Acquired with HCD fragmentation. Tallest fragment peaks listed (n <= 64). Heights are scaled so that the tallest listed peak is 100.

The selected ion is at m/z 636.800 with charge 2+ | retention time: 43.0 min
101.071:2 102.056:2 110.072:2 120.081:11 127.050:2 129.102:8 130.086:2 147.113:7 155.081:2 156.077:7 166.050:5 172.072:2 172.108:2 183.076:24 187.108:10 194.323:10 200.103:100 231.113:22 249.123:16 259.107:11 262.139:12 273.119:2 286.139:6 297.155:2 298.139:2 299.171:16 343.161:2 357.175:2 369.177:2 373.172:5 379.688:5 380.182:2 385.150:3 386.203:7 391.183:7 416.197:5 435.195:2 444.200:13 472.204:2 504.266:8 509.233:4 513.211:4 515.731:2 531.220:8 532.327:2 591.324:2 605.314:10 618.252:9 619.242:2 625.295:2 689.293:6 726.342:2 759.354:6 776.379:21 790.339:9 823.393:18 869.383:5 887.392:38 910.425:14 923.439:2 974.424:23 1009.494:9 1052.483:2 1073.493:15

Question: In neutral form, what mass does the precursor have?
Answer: From (m/z − 1.00728) × 2 we get 1271.585 Da.

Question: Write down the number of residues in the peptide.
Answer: It has 12 residues.

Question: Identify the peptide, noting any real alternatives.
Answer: AQVSPTASDM[+15.9949]LH - confident

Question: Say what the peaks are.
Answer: 156.08 [y(1)] | 416.20 [y(3)] | 531.22 [y(4)] | 618.25 [y(5)] | 689.29 [y(6)] | 790.34 [y(7)] | 887.39 [y(8)] | 444.20 [y(8)^2] | 974.42 [y(9)] | 1073.49 [y(10)] | 200.10 [b(2)] | 299.17 [b(3)] | 386.20 [b(4)] | 513.21 [y(4)-H2O] | 625.30 [y(6)-CH4SO] | 726.34 [y(7)-CH4SO] | 823.39 [y(8)-CH4SO] | 869.38 [y(8)-H2O] | 435.20 [y(8)-H2O^2] | 910.43 [y(9)-CH4SO] | 1009.49 [y(10)-CH4SO] | 183.08 [b(2)-NH3] | 369.18 [b(4)-NH3] | 172.11 [a(2)] | 187.11 [internal VS] | 286.14 [internal SPT] | 357.18 [internal SPTA] | 472.20 [internal PTASD] | 619.24 [internal PTASDM[+15.9949]] | 101.07 [imm Q] | 110.07 [imm H]

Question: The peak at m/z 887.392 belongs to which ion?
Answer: At m/z 887.392: y(8), corresponding to the last 8 residues (PTASDMLH), charge 1+.

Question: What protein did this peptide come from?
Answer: Peptidase inhibitor 16 (PI16, Q6UXB8), residues 45 to 56.